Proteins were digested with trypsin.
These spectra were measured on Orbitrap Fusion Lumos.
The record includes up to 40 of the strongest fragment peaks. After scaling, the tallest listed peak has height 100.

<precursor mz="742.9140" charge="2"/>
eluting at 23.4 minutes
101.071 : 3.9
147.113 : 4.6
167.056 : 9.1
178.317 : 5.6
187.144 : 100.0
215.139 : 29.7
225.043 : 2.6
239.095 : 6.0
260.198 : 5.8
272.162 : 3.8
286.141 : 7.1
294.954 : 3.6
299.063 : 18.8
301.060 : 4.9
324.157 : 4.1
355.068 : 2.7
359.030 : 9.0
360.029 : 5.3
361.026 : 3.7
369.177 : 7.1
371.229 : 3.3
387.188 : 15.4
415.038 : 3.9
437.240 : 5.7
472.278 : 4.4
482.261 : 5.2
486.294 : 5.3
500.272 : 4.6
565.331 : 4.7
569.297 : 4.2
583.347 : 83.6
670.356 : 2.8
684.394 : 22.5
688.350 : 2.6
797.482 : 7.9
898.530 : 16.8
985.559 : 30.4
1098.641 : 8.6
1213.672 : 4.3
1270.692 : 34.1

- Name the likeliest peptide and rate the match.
  TIGDLSTLTPPEIK (confident)

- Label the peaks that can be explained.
    147.11 y1
  187.14 a2
  215.14 b2
  260.20 y2
  272.16 b3
  286.14 int(IGD)
  324.16 int(PPE)
  369.18 b4-H2O
  371.23 y3-H2O
  387.19 b4
  437.24 int(PPEI)
  472.28 a5
  482.26 b5-H2O
  486.29 y4
  500.27 b5
  565.33 y5-H2O
  569.30 b6-H2O
  583.35 y5
  684.39 y6
  688.35 b7
  797.48 y7
  898.53 y8
  985.56 y9
  1098.64 y10
  1213.67 y11
  1270.69 y12